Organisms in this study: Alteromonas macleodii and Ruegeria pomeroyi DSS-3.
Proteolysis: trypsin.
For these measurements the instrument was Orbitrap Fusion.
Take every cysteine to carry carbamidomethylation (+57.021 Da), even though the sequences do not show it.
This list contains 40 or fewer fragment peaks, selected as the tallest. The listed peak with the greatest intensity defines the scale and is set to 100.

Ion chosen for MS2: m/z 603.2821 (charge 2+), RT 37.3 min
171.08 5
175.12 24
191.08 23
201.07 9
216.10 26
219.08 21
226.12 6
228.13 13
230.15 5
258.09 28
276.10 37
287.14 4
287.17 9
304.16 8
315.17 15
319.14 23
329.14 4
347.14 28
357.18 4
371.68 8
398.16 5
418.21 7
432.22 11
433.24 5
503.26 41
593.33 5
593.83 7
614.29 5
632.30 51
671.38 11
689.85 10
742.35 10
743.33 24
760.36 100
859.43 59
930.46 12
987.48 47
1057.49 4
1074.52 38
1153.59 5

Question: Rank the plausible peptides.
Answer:
1. MSGAVQEAQER (confidence 99%)

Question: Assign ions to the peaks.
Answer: 175.12 = y(1), 191.08 = a(2), 201.07 = b(2)-H2O, 216.10 = int. SGA, 219.08 = b(2), 228.13 = int. VQ, 258.09 = b(3)-H2O, 276.10 = b(3), 287.14 = y(2)-NH3, 304.16 = y(2), 315.17 = int. SGAV, 319.14 = a(4), 329.14 = int. QEA, 347.14 = b(4), 357.18 = int. VQE, 371.68 = y(6)-H2O^2+, 432.22 = y(3), 503.26 = y(4), 614.29 = y(5)-H2O, 632.30 = y(5), 742.35 = y(6)-H2O, 743.33 = y(6)-NH3, 760.36 = y(6), 859.43 = y(7), 930.46 = y(8), 987.48 = y(9), 1057.49 = y(10)-NH3, 1074.52 = y(10)

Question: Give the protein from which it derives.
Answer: Uncharacterized protein (SPO2779, Q5LPS0, Ruegeria pomeroyi), residues 58 to 68.

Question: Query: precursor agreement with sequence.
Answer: The error is -0.8 ppm, given a calculated m/z of 603.2826.

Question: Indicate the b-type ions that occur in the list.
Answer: b2, b3 and b4.

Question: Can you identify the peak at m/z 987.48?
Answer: m/z 987.48 is due to y(9), that is, the last 9 residues (GAVQEAQER), charge 1+.